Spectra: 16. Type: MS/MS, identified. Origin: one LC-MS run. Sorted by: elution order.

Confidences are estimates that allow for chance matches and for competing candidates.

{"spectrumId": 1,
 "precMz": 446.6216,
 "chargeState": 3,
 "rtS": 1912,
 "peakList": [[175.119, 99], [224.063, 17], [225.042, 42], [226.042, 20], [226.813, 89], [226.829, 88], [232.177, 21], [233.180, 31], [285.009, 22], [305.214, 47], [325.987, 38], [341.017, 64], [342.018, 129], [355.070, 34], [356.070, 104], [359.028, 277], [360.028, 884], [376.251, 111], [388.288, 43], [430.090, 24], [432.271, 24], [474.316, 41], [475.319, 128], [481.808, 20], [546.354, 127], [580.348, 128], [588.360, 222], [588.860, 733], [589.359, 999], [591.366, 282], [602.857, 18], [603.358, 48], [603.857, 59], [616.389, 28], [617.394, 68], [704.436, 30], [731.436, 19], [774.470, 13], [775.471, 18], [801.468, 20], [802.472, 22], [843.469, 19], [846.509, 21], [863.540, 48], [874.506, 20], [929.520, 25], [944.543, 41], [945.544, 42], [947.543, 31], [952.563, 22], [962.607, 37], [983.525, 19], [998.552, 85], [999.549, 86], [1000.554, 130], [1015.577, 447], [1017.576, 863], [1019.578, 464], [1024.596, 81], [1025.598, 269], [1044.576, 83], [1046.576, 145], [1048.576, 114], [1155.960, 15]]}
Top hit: (+304.21)-AVAANK(+304.21)R [0.90]
Intensity explained: 10%
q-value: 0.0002
Fragment annotation:
475.319,b2
546.354,b3
376.251,b1
175.119,y1
617.394,b4
863.540,y5
305.214,intact tag
962.607,y6
704.436,y3-NH3
432.271,y5++
846.509,y5-NH3
481.808,y6++
731.436,b5
775.471,y4-NH3

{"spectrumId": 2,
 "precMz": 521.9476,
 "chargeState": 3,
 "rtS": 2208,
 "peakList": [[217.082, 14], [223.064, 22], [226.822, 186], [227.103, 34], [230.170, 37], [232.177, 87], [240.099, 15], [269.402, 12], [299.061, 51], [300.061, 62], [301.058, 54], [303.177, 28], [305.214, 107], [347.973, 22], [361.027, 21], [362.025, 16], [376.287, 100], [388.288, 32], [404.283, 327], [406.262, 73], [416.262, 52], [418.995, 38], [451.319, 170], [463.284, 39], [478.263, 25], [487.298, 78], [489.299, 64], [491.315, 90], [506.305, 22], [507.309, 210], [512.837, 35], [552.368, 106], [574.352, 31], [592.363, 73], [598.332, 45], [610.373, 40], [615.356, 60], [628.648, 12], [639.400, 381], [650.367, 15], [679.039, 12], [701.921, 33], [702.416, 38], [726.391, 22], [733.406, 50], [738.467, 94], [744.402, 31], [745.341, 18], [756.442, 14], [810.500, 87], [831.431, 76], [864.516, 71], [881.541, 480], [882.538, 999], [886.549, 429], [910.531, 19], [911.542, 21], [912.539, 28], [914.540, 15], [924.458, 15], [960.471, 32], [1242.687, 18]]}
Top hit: (+304.21)-TTPESEQALQR [0.90]
Intensity explained: 17%
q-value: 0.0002
Fragment annotation:
507.309,b2
305.214,intact tag
487.298,y4
831.431,y7
406.262,b1
489.299,b2-H2O
615.356,y5
416.262,y3
733.406,b4
598.332,y5-NH3
960.471,y8
744.402,y6
303.177,y2
726.391,y6-H2O

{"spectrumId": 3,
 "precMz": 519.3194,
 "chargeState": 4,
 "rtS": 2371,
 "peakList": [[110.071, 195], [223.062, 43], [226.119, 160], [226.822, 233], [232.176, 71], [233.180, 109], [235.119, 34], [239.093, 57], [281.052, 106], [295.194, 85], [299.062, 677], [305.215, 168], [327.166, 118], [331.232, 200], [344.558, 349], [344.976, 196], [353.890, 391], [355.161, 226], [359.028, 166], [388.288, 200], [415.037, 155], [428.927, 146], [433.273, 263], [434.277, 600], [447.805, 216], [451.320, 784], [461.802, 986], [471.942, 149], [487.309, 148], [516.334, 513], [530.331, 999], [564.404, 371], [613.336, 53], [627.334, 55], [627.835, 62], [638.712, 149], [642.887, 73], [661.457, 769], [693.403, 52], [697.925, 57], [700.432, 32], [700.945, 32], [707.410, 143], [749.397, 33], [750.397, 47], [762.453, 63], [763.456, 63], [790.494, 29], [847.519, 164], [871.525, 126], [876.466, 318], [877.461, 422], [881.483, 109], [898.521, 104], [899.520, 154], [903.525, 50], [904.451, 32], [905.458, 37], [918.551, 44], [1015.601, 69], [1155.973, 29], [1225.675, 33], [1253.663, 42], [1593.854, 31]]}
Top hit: (+304.21)-GQK(+304.21)HPAGEPLK(+304.21) [0.98]
Intensity explained: 48%
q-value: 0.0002
Fragment annotation:
530.331,b4++
461.802,b3++
451.320,y1
661.457,y3
353.890,b4+++
564.404,y2
355.161,int(PAGE)
331.232,y3++
110.071,immonium H
305.215,intact tag
847.519,y5
226.119,int(PAG)
471.942,b8+++
428.927,b7+++
707.410,b8++
642.887,b7++
1015.601,y7
918.551,y6
235.119,int(HP)
790.494,y4

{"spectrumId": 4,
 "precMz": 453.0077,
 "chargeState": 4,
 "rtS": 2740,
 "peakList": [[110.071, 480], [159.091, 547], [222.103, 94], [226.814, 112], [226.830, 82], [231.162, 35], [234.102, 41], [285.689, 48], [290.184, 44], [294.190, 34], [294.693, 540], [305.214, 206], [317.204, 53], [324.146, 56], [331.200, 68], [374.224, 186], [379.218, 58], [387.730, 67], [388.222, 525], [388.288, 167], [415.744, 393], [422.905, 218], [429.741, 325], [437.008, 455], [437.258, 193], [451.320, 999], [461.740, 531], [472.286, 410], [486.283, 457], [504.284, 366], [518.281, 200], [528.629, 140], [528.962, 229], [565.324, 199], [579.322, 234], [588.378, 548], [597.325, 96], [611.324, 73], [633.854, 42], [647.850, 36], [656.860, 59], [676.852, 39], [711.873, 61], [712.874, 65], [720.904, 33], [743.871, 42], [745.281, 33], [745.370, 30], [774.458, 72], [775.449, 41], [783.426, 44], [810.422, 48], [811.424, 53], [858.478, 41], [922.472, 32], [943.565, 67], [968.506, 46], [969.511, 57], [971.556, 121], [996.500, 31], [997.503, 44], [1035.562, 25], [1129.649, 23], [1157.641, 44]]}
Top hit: (+304.21)-RAENM(+15.99)LWHK(+304.21) [0.99]
Intensity explained: 55%
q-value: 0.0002
Fragment annotation:
451.320,y1
588.378,y2
159.091,immonium W
294.693,y2++
461.740,b5++
388.222,b4++
110.071,immonium H
437.008,p-CH4SO++++
305.214,intact tag
518.281,b6++
437.258,p-CH4SO++++ iso1
971.556,b6-CH4SO
611.324,b7++
774.458,y3
331.200,b3++
387.730,y3++
379.218,b4-H2O++
324.146,int(WH)
1157.641,b7-CH4SO
858.478,b5-CH4SO
231.162,b1++
922.472,b5
1035.562,b6

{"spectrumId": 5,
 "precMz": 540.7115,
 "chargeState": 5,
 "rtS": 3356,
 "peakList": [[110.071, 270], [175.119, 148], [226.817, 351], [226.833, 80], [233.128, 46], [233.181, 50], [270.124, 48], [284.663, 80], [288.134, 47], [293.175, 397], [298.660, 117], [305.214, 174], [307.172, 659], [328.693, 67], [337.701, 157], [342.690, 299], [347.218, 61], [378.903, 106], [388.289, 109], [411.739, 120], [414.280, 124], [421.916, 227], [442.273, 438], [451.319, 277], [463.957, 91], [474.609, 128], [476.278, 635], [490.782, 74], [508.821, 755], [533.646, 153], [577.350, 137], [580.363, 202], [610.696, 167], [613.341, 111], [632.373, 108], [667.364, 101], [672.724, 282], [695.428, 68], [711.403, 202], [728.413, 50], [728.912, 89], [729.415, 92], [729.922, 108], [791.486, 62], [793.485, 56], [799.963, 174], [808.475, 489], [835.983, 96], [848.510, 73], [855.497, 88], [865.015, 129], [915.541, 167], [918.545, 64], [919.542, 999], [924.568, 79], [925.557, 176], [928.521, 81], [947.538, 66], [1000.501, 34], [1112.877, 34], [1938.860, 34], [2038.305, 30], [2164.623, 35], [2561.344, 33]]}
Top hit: (+304.21)-GNHAWTLPEESSRPIIK(+304.21)R [0.90]
Intensity explained: 36%
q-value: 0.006
Fragment annotation:
307.172,b3++
476.278,b2
808.475,y11++
342.690,b4++
672.724,y14+++
110.071,immonium H
799.963,y11-NH3++
305.214,intact tag
915.541,y13++
610.696,y13+++
175.119,y1
865.015,y12++
298.660,b3-NH3++
613.341,b3
463.957,y9+++
695.428,y9++

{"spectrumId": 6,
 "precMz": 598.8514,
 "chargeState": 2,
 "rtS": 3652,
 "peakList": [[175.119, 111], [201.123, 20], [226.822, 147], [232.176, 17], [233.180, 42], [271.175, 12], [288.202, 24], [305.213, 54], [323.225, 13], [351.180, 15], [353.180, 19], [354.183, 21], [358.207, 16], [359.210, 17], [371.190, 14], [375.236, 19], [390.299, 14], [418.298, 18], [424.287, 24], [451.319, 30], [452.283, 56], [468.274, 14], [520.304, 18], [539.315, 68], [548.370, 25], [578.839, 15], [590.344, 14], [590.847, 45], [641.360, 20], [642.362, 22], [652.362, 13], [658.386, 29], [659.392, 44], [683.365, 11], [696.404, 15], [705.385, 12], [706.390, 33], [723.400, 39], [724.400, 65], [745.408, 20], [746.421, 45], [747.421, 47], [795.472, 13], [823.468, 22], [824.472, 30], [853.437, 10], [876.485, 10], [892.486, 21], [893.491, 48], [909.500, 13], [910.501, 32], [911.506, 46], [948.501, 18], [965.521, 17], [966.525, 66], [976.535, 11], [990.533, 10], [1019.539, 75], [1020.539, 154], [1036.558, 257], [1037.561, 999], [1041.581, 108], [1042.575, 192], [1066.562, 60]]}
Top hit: (+304.21)-FSPSVSLR [0.90]
Intensity explained: 14%
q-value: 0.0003
Fragment annotation:
175.119,y1
539.315,b2
452.283,b1
305.213,intact tag
723.400,b4
658.386,y6
424.287,a1
288.202,y2
641.360,y6-NH3
375.236,y3
358.207,y3-NH3
590.344,p-NH3++
909.500,b6
271.175,y2-NH3
705.385,b4-H2O

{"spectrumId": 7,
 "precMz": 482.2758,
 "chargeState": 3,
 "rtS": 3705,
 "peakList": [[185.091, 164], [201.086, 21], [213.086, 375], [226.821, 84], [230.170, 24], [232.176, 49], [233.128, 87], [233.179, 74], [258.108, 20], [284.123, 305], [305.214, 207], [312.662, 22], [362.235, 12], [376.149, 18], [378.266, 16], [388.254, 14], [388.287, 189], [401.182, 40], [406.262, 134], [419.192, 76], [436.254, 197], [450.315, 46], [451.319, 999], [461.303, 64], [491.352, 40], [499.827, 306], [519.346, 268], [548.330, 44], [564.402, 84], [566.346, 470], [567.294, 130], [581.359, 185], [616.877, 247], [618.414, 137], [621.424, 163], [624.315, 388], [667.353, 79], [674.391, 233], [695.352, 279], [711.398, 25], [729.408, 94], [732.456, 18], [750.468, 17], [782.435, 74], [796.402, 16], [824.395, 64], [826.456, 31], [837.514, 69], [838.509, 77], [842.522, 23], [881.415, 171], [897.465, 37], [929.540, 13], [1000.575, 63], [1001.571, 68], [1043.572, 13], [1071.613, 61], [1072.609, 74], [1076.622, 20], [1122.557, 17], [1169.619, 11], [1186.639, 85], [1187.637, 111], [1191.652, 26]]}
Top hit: (+304.21)-MMGAEGLK(+304.21) [0.99]
Intensity explained: 37%
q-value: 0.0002
Fragment annotation:
451.319,y1
624.315,b3
695.352,b4
305.214,intact tag
436.254,b1
881.415,b6
621.424,y3
567.294,b2
564.402,y2
667.353,a4
824.395,b5
258.108,int(GAE)
732.456,y4-H2O
750.468,y4
796.402,a5

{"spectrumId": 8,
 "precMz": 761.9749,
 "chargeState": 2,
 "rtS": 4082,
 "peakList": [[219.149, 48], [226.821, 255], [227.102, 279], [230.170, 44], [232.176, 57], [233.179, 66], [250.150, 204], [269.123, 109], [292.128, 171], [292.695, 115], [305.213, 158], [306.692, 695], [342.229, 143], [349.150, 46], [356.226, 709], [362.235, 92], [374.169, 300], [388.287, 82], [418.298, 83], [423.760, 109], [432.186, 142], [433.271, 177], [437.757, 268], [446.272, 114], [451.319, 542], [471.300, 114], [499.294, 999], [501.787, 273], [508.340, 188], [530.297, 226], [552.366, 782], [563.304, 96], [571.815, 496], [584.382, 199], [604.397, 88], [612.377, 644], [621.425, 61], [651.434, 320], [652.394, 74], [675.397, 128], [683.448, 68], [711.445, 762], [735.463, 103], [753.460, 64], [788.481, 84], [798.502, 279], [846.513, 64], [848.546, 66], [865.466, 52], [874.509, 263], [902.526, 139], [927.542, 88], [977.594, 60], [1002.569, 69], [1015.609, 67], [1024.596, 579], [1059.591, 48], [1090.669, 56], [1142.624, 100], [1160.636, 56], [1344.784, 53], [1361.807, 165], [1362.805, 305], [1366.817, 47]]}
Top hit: (+304.21)-QIELNIGK(+304.21) [0.90]
Intensity explained: 15%
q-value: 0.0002
Fragment annotation:
451.319,y1
508.340,y2
433.271,b1
305.213,intact tag
902.526,b5
675.397,b3
735.463,y4
604.397,y3-NH3
788.481,b4
1015.609,b6
848.546,y5
753.460,p-NH3++
621.425,y3
977.594,y6
1090.669,y7
Probably co-isolated: (+304.21)-GHIVYQGTVPEFVTK(+304.21), 3+, precursor 761.77. Ions: b2 499.294, y2 552.366, b3 612.377, y3 651.434, b4 711.445, y4 798.502, b5 874.509, y5 927.542, b6 1002.569, y6 1024.596, b7 1059.591, b8 1160.636

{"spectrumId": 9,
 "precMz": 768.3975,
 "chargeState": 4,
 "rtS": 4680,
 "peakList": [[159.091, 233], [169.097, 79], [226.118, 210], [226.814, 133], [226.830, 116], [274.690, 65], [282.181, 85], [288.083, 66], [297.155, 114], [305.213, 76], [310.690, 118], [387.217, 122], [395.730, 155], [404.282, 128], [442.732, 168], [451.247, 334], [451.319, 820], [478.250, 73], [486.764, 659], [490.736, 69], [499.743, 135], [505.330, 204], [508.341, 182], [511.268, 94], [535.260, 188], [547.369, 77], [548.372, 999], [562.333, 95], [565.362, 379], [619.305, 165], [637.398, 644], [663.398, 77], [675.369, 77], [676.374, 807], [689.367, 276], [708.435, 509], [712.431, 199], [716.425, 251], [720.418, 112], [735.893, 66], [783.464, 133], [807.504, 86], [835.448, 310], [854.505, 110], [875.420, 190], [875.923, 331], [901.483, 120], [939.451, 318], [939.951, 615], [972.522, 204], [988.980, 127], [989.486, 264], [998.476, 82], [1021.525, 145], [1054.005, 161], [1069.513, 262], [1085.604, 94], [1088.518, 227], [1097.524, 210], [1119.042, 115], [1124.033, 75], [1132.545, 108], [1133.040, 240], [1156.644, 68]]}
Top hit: (+304.21)-VTPNMSTWRPC(+57.02)DQVESAVAWK(+304.21) [0.99]
Intensity explained: 42%
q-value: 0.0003
Fragment annotation:
451.319,y1
637.398,y2
939.951,b13++ iso1
708.435,y3
875.923,b12++ iso1
939.451,b13++
689.367,b9++
989.486,b14++ iso1
716.425,b4
1133.040,b17++ iso1
159.091,immonium W
1088.518,b16-NH3++
505.330,b2
875.420,b12++
404.282,b1
988.980,b14++
310.690,y2-NH3++
1132.545,b17++
807.504,y4
305.213,intact tag
1124.033,b17-NH3++
Probably co-isolated: (+304.21)-ATGTSEM(+15.99)APALVAAFGGK(+304.21), 3+, precursor 768.42. Ions: y2 508.341, y3 565.362, y4 712.431, y5 783.464, y6 854.505, b7 998.476, b8 1069.513

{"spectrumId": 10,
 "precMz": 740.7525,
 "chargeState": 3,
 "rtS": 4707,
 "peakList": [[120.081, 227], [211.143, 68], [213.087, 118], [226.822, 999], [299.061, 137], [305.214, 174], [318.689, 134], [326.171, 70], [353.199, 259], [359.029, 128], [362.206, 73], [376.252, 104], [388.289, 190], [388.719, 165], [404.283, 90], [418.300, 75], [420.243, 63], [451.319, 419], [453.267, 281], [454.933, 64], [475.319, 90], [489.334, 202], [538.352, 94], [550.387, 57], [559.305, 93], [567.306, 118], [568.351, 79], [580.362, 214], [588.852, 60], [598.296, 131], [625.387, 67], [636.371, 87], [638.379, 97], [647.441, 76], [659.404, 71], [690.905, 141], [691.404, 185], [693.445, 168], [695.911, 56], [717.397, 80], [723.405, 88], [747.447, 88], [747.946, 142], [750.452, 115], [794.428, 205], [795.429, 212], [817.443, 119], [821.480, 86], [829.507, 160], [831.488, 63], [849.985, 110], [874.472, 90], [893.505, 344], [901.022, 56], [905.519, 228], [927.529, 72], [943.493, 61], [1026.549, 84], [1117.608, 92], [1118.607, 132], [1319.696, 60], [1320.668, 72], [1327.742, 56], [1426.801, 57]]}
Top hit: (+304.21)-ALM(+15.99)SAVPIPDPDLEK(+304.21) [0.99]
Intensity explained: 35%
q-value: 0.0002
Fragment annotation:
451.319,y1
893.505,b6
453.267,y5++
905.519,y5
580.362,y2
794.428,b5
489.334,b2
305.214,intact tag
693.445,y3
829.507,b6-CH4SO
376.252,b1
559.305,y7++
1117.608,y7
723.405,b4
636.371,b3
659.404,b4-CH4SO
326.171,int(IPD)
1426.801,y10
1327.742,y9

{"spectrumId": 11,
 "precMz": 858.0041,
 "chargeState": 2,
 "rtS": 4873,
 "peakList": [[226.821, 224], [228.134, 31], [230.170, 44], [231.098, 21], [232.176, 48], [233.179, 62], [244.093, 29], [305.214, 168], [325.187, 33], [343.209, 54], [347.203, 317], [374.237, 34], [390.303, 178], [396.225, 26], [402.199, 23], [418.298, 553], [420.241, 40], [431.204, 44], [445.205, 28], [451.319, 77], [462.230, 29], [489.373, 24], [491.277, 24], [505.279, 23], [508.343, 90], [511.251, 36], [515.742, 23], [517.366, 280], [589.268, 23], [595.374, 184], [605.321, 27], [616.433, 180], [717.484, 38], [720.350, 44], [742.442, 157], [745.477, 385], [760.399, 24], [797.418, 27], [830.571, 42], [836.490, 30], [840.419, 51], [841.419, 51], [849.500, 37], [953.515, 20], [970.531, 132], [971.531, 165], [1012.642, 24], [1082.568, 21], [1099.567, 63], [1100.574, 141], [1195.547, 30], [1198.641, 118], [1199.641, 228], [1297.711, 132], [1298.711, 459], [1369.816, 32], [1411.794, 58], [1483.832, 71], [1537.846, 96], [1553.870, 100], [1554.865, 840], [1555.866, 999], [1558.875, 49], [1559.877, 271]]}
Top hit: (+304.21)-IVVELPGIQDTAR [0.99]
Intensity explained: 36%
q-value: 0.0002
Fragment annotation:
418.298,b1
745.477,b4
347.203,y3
517.366,b2
616.433,b3
390.303,a1
305.214,intact tag
1297.711,y12
970.531,y9
1198.641,y11
1099.567,y10
841.419,y8-NH3 iso1
840.419,y8-NH3
717.484,a4
849.500,p-NH3++
511.251,int(PGIQD)
462.230,y4
445.205,y4-NH3
396.225,int(PGIQ)
760.399,y7
1012.642,b7
489.373,a2

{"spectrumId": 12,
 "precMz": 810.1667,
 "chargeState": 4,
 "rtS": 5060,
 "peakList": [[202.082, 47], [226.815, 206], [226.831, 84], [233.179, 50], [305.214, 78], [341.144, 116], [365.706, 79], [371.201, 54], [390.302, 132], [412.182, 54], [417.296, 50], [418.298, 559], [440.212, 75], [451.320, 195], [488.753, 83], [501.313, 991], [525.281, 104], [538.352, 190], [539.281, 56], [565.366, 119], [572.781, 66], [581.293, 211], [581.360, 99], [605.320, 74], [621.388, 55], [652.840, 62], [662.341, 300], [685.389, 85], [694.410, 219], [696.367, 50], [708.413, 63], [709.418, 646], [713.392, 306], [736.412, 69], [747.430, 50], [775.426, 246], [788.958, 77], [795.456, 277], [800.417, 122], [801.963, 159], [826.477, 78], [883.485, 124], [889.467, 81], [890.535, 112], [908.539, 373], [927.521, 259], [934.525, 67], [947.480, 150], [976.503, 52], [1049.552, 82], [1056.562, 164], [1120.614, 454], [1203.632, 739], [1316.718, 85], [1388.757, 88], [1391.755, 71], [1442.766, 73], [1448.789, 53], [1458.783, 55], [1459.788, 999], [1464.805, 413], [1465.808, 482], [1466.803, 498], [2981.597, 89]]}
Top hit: (+304.21)-DANGINSNATSASLQLTQSIFDM(+15.99)SK(+304.21) [0.90]
Intensity explained: 15%
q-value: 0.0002
Fragment annotation:
662.341,b4
775.426,b5
451.320,y1
538.352,y2
947.480,y5
883.485,y5-CH4SO
800.417,y4
685.389,y3
889.467,b6
305.214,intact tag
605.320,b3
736.412,y4-CH4SO
621.388,y3-CH4SO
976.503,b7
747.430,a5

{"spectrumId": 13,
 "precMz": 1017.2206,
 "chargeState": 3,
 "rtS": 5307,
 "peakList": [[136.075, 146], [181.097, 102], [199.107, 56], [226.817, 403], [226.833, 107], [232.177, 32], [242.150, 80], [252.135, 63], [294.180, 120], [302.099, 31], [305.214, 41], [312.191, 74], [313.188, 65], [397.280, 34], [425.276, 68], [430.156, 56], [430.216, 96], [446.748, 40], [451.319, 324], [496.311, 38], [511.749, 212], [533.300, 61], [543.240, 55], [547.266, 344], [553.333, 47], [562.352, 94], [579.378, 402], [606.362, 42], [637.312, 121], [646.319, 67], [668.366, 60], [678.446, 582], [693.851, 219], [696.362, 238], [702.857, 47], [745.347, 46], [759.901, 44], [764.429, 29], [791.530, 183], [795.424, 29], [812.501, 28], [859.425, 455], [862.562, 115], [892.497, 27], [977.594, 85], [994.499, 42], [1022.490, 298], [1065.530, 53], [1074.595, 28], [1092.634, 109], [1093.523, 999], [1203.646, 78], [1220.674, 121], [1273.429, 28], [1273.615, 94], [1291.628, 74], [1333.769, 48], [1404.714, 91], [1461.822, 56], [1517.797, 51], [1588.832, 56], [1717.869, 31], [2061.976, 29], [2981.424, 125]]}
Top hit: (+304.21)-GNGYYYAPTLLAGALQDDAIVQK(+304.21) [0.99]
Intensity explained: 70%
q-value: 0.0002
Fragment annotation:
1093.523,b7
678.446,y3
859.425,b5
579.378,y2
451.319,y1
1022.490,b6
696.362,b4
791.530,y4
136.075,immonium Y
1220.674,y8
294.180,int(PTL-H2O)
862.562,y5
181.097,int(PT-H2O)
1273.615,b9-H2O
562.352,y2-NH3
1404.714,b10
977.594,y6
242.150,int(LQ)
1203.646,y8-NH3
1291.628,b9
312.191,int(PTL)
425.276,int(PTLL)
313.188,int(ALQ)
533.300,b3
668.366,a4
199.107,int(PT)
430.156,int(QDDA)
1588.832,b12
1461.822,y11
1065.530,a7
1517.797,b11
1333.769,y9
553.333,int(PTLLAG)
994.499,a6
305.214,intact tag
496.311,int(PTLLA)
302.099,int(DDA)

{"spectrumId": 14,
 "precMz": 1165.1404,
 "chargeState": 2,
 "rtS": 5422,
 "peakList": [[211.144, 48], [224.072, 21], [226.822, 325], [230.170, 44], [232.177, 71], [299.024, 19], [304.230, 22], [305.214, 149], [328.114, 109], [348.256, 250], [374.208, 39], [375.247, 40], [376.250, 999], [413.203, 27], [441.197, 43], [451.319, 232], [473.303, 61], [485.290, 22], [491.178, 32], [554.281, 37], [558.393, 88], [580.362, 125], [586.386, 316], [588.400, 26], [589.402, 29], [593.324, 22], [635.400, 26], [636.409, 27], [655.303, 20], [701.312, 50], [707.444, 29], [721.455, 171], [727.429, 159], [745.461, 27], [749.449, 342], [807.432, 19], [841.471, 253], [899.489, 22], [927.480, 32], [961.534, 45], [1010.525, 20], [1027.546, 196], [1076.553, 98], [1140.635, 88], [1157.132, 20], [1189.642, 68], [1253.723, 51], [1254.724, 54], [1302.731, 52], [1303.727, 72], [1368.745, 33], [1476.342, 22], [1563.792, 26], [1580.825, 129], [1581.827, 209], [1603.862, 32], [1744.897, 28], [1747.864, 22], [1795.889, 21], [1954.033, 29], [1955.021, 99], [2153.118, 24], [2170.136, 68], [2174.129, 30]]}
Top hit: (+304.21)-APLYPDDILWNFEK(+304.21) [0.99]
Intensity explained: 79%
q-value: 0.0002
Fragment annotation:
376.250,b1
749.449,b4
586.386,b3
841.471,y4
348.256,a1
451.319,y1
1581.827,y10 iso1
1027.546,y5
721.455,a4
727.429,y3
305.214,intact tag
1580.825,y10
580.362,y2
328.114,int(PDD)
1076.553,b7
1140.635,y6
558.393,a3
1303.727,b9 iso1
1189.642,b8
473.303,b2
1254.724,y7 iso1
1302.731,b9
1253.723,y7
701.312,int(PLYPDD)
211.144,int(PL)
961.534,b6
441.197,int(PDDI)
374.208,int(PLY)
554.281,int(PDDIL)
1368.745,y8
491.178,int(YPDD)
1954.033,y13
1563.792,y10-NH3
1010.525,y5-NH3

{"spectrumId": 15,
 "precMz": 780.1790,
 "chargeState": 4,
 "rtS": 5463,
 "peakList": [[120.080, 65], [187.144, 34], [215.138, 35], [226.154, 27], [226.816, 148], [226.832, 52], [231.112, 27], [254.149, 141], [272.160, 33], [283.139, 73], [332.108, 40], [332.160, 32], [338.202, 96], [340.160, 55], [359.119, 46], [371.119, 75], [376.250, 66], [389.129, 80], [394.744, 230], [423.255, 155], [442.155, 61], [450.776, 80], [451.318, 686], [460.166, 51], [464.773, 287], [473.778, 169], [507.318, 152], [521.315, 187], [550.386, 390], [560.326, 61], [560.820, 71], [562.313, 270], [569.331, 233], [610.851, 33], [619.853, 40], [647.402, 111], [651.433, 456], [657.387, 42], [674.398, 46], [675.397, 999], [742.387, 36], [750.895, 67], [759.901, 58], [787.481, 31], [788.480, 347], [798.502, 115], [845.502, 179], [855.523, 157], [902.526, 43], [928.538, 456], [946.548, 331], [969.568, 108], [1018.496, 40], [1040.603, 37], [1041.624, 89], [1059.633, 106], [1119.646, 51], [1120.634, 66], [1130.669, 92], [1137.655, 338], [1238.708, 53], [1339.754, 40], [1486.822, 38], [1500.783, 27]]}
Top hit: (+304.21)-AEGILGTIAGDDTIFTTPANGFTVK(+304.21) [0.99]
Intensity explained: 76%
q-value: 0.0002
Fragment annotation:
675.397,b4
451.318,y1
651.433,y3
928.538,b7-H2O
550.386,y2
788.480,b5
1137.655,y8
946.548,b7
562.313,b3
569.331,y8++
845.502,b6
855.523,y5
254.149,int(LGT-H2O)
798.502,y4
647.402,a4
969.568,y6
1059.633,b8
1130.669,b9
1041.624,b8-H2O
389.129,int(GDDT)
283.139,int(PAN)
560.820,y8-NH3++
1120.634,y8-NH3
376.250,b1
120.080,immonium F
560.326,y8-H2O++
340.160,int(PANG)
1238.708,y9
1119.646,y8-H2O
359.119,int(AGDD)
657.387,b4-H2O
619.853,y9++
332.108,int(DDT)
1339.754,y10
1486.822,y11
1040.603,y7
215.138,int(TI)
187.144,int(TI-CO)
610.851,y9-H2O++
272.160,int(LGT)
1500.783,b13-H2O

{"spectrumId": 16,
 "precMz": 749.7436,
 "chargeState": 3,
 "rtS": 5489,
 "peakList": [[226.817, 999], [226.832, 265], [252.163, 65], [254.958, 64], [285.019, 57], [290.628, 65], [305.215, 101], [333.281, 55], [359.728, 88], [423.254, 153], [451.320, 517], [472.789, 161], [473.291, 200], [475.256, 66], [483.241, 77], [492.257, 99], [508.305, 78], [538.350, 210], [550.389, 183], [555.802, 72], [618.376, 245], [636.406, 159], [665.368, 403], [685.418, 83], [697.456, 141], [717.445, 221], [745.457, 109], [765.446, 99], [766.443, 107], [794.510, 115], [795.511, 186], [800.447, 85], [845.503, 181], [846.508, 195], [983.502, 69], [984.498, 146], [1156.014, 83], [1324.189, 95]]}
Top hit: (+304.21)-ELAVQVAEAMTDFSK(+304.21) [0.99]
Intensity explained: 29%
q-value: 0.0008
Fragment annotation:
451.320,y1
618.376,b3
717.445,b4
538.350,y2
846.508,b5 iso1
845.503,b5
305.215,intact tag
800.447,y4
685.418,y3

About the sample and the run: The proteins had been digested by trypsin. Instrument = Orbitrap Fusion Lumos.